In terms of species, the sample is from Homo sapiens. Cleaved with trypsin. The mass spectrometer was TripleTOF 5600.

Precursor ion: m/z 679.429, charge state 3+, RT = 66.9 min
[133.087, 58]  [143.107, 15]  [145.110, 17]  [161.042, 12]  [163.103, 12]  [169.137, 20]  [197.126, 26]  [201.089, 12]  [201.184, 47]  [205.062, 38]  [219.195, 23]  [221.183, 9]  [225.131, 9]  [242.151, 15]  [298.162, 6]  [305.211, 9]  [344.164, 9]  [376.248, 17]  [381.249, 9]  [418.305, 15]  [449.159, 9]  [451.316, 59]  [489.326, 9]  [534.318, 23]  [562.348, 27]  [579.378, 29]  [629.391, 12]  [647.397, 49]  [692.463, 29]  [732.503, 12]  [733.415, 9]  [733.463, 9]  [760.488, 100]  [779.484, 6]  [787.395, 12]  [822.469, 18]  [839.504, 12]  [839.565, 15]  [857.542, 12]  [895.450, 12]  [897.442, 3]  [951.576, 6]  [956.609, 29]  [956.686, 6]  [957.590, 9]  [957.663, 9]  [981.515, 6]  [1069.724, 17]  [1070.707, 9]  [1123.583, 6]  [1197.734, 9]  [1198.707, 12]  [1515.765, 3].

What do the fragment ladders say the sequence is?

Neutral precursor mass: 2035.265 Da, from m/z 679.429 at charge 3+.

y fragments, read from the C-terminus, starting with one water and one proton (19.018):
y1 451.316: +432.298 = K(+304.21)
y2 579.378: +128.062 = Q
y3 692.463: +113.085 = L/I
MH+ exceeds the last y ion by 1343.81, corresponding to a gap (residues unknown)

b ions, from the N-terminus, starting at a proton (1.007):
b1 376.248: +375.241 = A with the terminal +304.21
b3 534.318: +158.070 = a gap (could be A + S, or G + T, in either order)
b4 647.397: +113.079 = L/I
b5 760.488: +113.091 = L/I
b6 857.542: +97.054 = P
b7 956.609: +99.067 = V
b9 1197.734: +241.125 = a gap (could be L/I + Q, in either order)

Between the cleavages of b 1197.734 and y 692.463, by the precursor mass: 147.08 = F

The steps fix [iTRAQ8plex]-A{158.070}LLPV{241.125}FLQK[iTRAQ8plex], where a mass stands for residues that they leave open. Read L as L or I.

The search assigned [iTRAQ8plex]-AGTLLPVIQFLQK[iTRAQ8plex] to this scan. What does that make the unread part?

158.070 Da is GT, whose residues add up to 158.069.
241.125 Da is IQ, whose residues add up to 241.143.
Whole peptide: calculated 2035.266 Da, measured 2035.265.

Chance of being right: 0.99
Identified fragments: [(451.316, "y1"), (579.378, "y2"), (692.463, "y3"), (376.248, "b1"), (534.318, "b3"), (647.397, "b4"), (760.488, "b5"), (857.542, "b6"), (956.609, "b7"), (1197.734, "b9"), (562.348, "y2-NH3"), (629.391, "b4-H2O"), (242.151, "IQ internal"), (305.211, "tag ion")]